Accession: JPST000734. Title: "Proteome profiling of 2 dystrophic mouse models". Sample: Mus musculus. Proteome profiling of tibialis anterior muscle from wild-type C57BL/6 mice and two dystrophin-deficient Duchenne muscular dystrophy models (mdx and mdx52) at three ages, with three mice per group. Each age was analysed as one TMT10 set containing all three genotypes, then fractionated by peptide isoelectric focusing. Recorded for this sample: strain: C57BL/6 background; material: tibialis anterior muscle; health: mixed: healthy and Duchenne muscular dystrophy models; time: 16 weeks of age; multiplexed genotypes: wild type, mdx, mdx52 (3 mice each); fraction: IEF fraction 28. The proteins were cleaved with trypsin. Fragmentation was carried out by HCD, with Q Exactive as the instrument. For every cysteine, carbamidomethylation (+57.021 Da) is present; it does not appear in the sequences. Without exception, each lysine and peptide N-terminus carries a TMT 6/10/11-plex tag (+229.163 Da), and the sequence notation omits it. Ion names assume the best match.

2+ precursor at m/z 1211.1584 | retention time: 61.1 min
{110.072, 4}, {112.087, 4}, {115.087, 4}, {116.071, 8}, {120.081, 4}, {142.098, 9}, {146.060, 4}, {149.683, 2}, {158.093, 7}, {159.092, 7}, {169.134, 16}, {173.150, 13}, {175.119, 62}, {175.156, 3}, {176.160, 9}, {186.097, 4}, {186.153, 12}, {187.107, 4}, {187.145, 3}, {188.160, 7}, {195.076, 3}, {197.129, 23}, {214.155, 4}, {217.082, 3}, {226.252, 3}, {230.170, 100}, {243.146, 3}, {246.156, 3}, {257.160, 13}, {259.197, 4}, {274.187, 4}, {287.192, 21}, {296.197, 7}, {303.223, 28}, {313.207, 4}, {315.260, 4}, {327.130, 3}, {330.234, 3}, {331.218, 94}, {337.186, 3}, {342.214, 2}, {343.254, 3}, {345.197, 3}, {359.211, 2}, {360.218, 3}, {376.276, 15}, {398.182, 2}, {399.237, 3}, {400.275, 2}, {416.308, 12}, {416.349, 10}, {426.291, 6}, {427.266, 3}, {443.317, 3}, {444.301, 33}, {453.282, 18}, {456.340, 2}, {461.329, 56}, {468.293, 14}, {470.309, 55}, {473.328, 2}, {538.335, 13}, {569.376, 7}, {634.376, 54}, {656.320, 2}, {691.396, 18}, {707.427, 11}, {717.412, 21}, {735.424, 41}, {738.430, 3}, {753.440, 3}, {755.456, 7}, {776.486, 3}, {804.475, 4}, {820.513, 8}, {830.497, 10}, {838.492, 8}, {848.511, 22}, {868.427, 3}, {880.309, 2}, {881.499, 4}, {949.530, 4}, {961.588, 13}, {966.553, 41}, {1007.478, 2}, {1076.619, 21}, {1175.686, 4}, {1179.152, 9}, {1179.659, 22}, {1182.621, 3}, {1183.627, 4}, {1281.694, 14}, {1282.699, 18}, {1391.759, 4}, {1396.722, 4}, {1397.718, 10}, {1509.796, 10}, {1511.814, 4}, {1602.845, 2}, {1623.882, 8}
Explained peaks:
y1: 175.12
y2: 274.19
y4: 470.31
y5: 569.38
y6: 755.46
b1: 331.22
b2: 444.30
b3: 634.38
b4: 735.42
b5: 848.51
b6: 961.59
b7: 1076.62
b8: 1175.69
b10: 1391.76
y1-NH3: 158.09
y2-NH3: 257.16
y4-NH3: 453.28
y6-NH3: 738.43
y7-CH4SO: 838.49
y8-CH4SO: 966.55
y10-CH4SO: 1182.62
y11-CH4SO: 1281.69
y12-CH4SO: 1396.72
b2-H2O: 426.29
b4-H2O: 717.41
b5-H2O: 830.50
a1: 303.22
a2: 416.31
a4: 707.43
a5: 820.51
precursor-CH4SO²⁺: 1179.15
int(VP-CO): 169.13
int(VP): 197.13
int(TD): 217.08
int(VPV): 296.20
imm(R-NH3): 112.09
imm(W): 159.09
cleaved tag: 230.17
precursor-CH4SO²⁺ M+1: 1179.66
y10-CH4SO M+1: 1183.63
y11-CH4SO M+1: 1282.70
Call: TLW(+3.99)TILDVTDQM(+15.99)WVPVVR, 90%
PTMs: oxidation to kynurenine on W3 and oxidation on M12 | Share of listed intensity explained: 70% | Measured neutral mass: 2420.302 Da